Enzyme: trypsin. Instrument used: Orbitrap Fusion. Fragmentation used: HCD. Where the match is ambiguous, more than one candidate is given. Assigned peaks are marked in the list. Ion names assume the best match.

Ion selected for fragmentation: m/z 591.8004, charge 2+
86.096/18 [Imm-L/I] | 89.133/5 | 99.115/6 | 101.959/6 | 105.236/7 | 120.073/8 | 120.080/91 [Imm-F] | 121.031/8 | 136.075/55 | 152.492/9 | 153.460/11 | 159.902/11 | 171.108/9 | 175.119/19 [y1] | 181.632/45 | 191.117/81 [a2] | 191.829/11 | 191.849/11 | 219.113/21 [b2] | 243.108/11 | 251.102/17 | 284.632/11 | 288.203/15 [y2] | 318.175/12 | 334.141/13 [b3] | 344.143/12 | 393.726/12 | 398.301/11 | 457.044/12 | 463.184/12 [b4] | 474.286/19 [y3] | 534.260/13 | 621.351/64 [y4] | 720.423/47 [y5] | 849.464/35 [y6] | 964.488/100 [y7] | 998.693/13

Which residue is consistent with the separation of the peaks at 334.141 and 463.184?
Delta = 129.043; match: glutamate (E) (residue mass 129.043).

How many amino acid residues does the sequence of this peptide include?
Peptide length = 9 residues.

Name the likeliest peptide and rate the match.
AFDEVFWIR
Estimated confidence: 99%